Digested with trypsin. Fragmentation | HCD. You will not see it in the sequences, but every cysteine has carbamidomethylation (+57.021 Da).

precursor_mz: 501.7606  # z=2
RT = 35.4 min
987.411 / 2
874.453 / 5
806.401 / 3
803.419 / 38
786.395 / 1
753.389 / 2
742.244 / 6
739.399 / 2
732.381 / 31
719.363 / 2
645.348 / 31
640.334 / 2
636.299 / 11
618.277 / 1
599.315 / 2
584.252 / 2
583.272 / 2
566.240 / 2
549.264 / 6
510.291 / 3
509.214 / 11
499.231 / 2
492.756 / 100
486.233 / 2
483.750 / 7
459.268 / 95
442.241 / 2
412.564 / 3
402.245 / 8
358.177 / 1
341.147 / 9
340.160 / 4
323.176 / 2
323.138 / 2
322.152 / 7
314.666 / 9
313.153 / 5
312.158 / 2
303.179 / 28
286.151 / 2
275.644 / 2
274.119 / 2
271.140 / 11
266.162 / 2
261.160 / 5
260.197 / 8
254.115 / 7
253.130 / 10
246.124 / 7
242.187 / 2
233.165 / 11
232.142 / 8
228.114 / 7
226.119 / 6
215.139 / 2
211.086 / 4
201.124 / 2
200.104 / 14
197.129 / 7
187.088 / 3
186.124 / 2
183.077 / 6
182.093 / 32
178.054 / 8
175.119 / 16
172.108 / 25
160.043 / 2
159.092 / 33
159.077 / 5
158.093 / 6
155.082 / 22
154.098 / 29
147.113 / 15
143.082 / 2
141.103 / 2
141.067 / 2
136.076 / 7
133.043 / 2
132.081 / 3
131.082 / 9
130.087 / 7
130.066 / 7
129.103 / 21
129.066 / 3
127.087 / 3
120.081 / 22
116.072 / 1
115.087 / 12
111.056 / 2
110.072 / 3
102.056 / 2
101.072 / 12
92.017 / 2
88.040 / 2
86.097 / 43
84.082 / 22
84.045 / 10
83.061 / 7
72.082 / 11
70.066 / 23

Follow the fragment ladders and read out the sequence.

The neutral mass of the precursor (m/z 501.7606, 2+) is 1001.507 Da.

y-ion series, C-terminus onward, starting at 19.018 (water plus a proton):
y1 175.119: +156.101 = R
y2 232.142: +57.023 = G
y3 303.179: +71.037 = A
y4 402.245: +99.066 = V
y5 459.268: +57.023 = G
y6 645.348: +186.080 = W
y7 732.381: +87.033 = S
y8 803.419: +71.038 = A
y9 874.453: +71.034 = A
Step from the last y ion to MH+: 128.06 = Q

b series, N-terminal end first, starting from the mass of a proton (1.007):
b2 200.104: +199.097 = a gap consistent with A + Q
b3 271.140: +71.036 = A
b4 358.177: +87.037 = S

Result: QAASWGVAGR, 1001.504 Da (calculated).

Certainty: almost certain
Peak identities:
72.082 → imm V
84.045 → imm Q-17
101.072 → a1
115.087 → AA-28 internal
129.066 → AG internal
131.082 → AS-28 internal
141.067 → AS-18 internal
143.082 → AA internal
158.093 → y1-17
159.077 → AS internal
159.092 → imm W
172.108 → a2
175.119 → y1
182.093 → b2-18
183.077 → b2-17
200.104 → b2
232.142 → y2
246.124 → SW-28 internal
253.130 → b3-18
254.115 → b3-17
271.140 → b3
274.119 → SW internal
286.151 → y3-17
303.179 → y3
314.666 → y6-17^2+
323.176 → y6^2+
340.160 → b4-18
341.147 → b4-17
358.177 → b4
402.245 → y4
442.241 → y5-17
459.268 → y5
492.756 → p-18^2+
584.252 → b6-17
645.348 → y6
732.381 → y7
786.395 → y8-17
803.419 → y8
874.453 → y9